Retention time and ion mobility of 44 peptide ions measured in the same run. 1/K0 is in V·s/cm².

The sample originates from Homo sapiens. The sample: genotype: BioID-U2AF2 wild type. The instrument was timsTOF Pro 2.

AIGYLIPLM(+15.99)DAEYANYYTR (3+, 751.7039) RT 90.5 min; 1/K0 = 1.038
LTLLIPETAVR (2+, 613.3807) RT 77.6 min; 1/K0 = 0.968
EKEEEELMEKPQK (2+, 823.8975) RT 28.0 min; 1/K0 = 1.076
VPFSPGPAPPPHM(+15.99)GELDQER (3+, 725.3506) RT 53.3 min; 1/K0 = 0.942
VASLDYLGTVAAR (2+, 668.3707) RT 67.6 min; 1/K0 = 0.994
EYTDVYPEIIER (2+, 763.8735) RT 68.9 min; 1/K0 = 1.052
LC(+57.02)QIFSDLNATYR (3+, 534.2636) RT 73.6 min; 1/K0 = 0.860
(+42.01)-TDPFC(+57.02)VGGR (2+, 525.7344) RT 64.5 min; 1/K0 = 0.876
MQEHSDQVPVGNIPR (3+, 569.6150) RT 44.5 min; 1/K0 = 0.859
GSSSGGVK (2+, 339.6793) RT 7.8 min; 1/K0 = 0.705
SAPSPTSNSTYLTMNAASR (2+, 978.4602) RT 55.2 min; 1/K0 = 1.179
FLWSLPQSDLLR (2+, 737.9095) RT 92.9 min; 1/K0 = 1.060
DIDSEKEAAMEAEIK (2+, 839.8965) RT 54.3 min; 1/K0 = 1.094
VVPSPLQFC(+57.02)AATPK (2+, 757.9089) RT 68.3 min; 1/K0 = 1.033
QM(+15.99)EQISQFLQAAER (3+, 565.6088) RT 71.3 min; 1/K0 = 0.873
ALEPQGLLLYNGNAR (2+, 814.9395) RT 72.7 min; 1/K0 = 1.093
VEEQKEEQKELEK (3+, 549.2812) RT 28.5 min; 1/K0 = 0.863
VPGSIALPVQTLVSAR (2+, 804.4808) RT 83.1 min; 1/K0 = 1.074
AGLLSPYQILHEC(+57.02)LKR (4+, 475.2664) RT 74.5 min; 1/K0 = 0.792
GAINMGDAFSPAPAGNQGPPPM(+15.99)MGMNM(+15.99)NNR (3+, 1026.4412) RT 69.6 min; 1/K0 = 1.039
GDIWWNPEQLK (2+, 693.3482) RT 77.2 min; 1/K0 = 1.000
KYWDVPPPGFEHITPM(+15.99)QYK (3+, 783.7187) RT 67.8 min; 1/K0 = 1.057
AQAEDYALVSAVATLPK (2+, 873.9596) RT 82.4 min; 1/K0 = 1.146
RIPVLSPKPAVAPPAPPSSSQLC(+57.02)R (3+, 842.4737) RT 60.1 min; 1/K0 = 1.033
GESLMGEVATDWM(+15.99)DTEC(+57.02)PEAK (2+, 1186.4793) RT 79.2 min; 1/K0 = 1.259
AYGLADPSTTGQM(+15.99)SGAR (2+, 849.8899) RT 43.5 min; 1/K0 = 1.070
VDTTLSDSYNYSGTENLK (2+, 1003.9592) RT 59.0 min; 1/K0 = 1.178
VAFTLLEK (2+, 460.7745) RT 64.7 min; 1/K0 = 0.824
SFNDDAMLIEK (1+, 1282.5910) RT 61.0 min; 1/K0 = 1.422
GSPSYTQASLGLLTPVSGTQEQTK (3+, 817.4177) RT 75.3 min; 1/K0 = 0.986
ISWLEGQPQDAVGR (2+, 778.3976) RT 64.4 min; 1/K0 = 1.049
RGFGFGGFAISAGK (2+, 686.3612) RT 67.9 min; 1/K0 = 1.024
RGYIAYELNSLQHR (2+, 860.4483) RT 53.6 min; 1/K0 = 1.145
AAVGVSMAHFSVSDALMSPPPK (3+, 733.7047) RT 77.8 min; 1/K0 = 1.048
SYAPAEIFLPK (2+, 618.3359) RT 74.3 min; 1/K0 = 0.938
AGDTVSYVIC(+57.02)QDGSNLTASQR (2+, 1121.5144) RT 64.3 min; 1/K0 = 1.308
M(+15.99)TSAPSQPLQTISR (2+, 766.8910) RT 47.4 min; 1/K0 = 1.039
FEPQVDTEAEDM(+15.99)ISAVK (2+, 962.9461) RT 63.6 min; 1/K0 = 1.166
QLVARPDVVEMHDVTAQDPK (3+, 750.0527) RT 55.7 min; 1/K0 = 1.039
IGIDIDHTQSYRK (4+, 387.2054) RT 41.2 min; 1/K0 = 0.739
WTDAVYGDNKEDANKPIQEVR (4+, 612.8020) RT 49.1 min; 1/K0 = 0.944
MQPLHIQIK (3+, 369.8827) RT 51.1 min; 1/K0 = 0.765
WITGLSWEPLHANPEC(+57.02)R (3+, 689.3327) RT 78.7 min; 1/K0 = 0.890
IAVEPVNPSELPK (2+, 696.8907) RT 63.3 min; 1/K0 = 1.010